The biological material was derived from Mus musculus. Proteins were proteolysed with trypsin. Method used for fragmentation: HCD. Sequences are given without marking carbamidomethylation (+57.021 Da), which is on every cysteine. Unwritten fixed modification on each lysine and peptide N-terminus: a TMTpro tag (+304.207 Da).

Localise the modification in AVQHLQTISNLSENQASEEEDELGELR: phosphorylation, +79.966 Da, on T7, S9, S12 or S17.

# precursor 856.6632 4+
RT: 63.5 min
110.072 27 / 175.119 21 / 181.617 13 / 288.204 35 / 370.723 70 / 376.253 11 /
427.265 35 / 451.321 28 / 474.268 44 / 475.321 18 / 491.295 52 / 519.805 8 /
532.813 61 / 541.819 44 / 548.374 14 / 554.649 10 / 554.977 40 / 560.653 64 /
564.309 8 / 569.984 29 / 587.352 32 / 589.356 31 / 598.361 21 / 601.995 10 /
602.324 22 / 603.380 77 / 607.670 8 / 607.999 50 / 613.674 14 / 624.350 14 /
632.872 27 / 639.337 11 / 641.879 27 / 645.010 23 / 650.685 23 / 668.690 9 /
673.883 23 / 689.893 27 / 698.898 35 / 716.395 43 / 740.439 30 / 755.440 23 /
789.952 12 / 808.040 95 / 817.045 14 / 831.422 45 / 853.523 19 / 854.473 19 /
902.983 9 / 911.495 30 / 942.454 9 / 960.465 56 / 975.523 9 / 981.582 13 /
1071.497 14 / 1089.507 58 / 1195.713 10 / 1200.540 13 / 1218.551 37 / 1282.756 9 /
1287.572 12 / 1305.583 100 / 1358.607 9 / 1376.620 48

AVQHLQTISNLS[+79.9663]ENQASEEEDELGELR, modified at S12. Compatible with b9²⁺ at 641.879, b10²⁺ at 698.898 and b11²⁺ at 755.440: S12. Not compatible: S9. A fit to b7²⁺ at 541.819, b9²⁺ at 641.879 and b10²⁺ at 698.898 is obtained with S12 and not with T7. y11 at 1305.583 and y12 at 1376.620 can be matched with the modification on S12, but not with it on S17.

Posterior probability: 95%
Fragment matches: 110.072 [imm(H)], 175.119 [y1], 288.204 [y2], 370.723 [b4²⁺], 376.253 [b1], 427.265 [b5²⁺], 474.268 [y4], 475.321 [b2], 491.295 [b6²⁺], 532.813 [b7-H2O²⁺], 541.819 [b7²⁺], 587.352 [y5], 589.356 [b8-H2O²⁺], 598.361 [b8²⁺], 603.380 [b3], 632.872 [b9-H2O²⁺], 641.879 [b9²⁺], 689.893 [b10-H2O²⁺], 698.898 [b10²⁺], 716.395 [y6], 740.439 [b4], 755.440 [b11²⁺], 789.952 [b12-H3PO4²⁺], 831.422 [y7], 853.523 [b5], 854.473 [b13-H3PO4²⁺], 911.495 [b14-H3PO4²⁺], 942.454 [y8-H2O], 960.465 [y8], 975.523 [b15-H3PO4²⁺], 981.582 [b6], 1071.497 [y9-H2O], 1089.507 [y9], 1195.713 [b8], 1200.540 [y10-H2O], 1218.551 [y10], 1282.756 [b9], 1287.572 [y11-H2O], 1305.583 [y11], 1358.607 [y12-H2O], 1376.620 [y12]